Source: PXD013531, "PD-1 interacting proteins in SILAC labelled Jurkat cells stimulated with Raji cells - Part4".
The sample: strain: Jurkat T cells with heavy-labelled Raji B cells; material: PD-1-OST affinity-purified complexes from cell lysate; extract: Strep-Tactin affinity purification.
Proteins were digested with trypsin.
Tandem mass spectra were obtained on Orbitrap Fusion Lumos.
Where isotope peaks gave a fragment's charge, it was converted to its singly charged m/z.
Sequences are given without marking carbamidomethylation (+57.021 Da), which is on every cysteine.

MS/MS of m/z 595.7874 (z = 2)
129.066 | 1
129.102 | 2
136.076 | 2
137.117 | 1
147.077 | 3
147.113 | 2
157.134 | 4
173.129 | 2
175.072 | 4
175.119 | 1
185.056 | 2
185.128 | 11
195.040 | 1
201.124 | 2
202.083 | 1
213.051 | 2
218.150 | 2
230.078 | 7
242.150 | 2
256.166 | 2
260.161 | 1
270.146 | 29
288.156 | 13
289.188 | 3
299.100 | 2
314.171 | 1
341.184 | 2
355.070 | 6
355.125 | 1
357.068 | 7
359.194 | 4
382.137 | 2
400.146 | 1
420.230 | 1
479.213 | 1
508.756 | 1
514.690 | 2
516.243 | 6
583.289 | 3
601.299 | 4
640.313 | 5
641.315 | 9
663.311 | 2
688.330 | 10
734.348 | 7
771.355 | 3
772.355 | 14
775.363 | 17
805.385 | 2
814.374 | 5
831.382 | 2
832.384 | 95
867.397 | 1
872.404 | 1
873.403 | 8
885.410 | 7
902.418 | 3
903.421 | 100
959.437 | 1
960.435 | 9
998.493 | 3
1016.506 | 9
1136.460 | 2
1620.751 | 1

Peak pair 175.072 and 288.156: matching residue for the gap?
The observed gap, 113.084, agrees with the residue mass of leucine or isoleucine (L/I), 113.084.

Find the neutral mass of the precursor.
Subtract 1.00728 from the m/z and multiply the result by 2: 1189.560 Da.

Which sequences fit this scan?
SSIAGSSTWER(+10), high, 99%

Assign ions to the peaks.
185.128,y1
314.171,y2
601.299,y4
688.330,y5
775.363,y6
832.384,y7
903.421,y8
1016.506,y9
508.756,y9^2
175.072,b2
288.156,b3
359.194,b4
583.289,y4-H2O
814.374,y7-H2O
885.410,y8-H2O
998.493,y9-H2O
270.146,b3-H2O
341.184,b4-H2O
147.077,a2
260.161,a3
129.066,int AG
173.129,int SI-CO
201.124,int SI
242.150,int IAG

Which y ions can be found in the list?
y1, y2, y4, y5, y6, y7, y8 and y9.